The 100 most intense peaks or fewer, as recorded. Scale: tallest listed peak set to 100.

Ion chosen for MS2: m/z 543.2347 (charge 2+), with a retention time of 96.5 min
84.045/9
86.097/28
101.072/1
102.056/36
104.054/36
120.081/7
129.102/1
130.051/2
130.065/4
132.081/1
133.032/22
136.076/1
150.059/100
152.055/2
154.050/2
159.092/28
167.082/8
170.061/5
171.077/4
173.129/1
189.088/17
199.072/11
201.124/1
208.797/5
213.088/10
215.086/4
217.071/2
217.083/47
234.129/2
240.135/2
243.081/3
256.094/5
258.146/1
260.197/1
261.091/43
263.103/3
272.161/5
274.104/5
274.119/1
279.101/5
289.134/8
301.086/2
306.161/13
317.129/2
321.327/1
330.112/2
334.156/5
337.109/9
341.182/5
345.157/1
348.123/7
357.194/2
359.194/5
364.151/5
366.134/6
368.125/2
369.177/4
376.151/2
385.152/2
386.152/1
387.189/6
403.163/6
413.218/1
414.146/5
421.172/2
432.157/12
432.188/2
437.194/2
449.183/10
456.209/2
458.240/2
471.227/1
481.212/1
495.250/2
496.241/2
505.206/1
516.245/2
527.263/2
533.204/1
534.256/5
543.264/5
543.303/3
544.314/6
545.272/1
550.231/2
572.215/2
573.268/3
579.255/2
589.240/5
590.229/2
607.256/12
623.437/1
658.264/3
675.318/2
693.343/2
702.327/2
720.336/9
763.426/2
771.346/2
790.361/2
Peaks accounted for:
m/z 84.045: E-H2O immonium
m/z 86.097: L/I immonium
m/z 102.056: E immonium
m/z 104.054: M immonium
m/z 120.081: F immonium
m/z 150.059: y1
m/z 159.092: W immonium
m/z 173.129: internal LS-CO
m/z 189.088: internal DT-CO
m/z 199.072: internal DT-H2O
m/z 201.124: internal LS
m/z 217.083: internal DT
m/z 240.135: internal GLS-H2O
m/z 256.094: internal DTG-H2O
m/z 258.146: internal GLS
m/z 261.091: y2-H2O
m/z 263.103: internal FD
m/z 272.161: internal TGL
m/z 274.104: internal DTG
m/z 279.101: y2
m/z 306.161: a2
m/z 334.156: b2
m/z 348.123: y3-H2O
m/z 359.194: internal TGLS
m/z 364.151: internal FDT
m/z 366.134: y3
m/z 387.189: internal DTGL
m/z 421.172: internal FDTG
m/z 449.183: b3
m/z 550.231: b4
m/z 579.255: a5
m/z 589.240: b5-H2O
m/z 607.256: b5
m/z 702.327: b6-H2O
m/z 720.336: b6
Putative peptide: WFDTGLSEM, probability 99%
Modifications: none
Elemental formula: C49H68N10O16S
Backbone bonds with an ion: 7 of 8
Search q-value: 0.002
From protein: Alpha-crystallin B chain (CRYAB, P02511)
Protein positions: 60-68

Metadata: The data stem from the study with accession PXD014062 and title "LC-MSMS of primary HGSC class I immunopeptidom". Organism(s): Homo sapiens. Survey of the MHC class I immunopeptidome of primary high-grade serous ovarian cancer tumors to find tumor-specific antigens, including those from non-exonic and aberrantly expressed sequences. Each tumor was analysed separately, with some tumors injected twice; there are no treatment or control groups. Sample preparation did not include digestion with a protease. Which instrument? Q Exactive HF.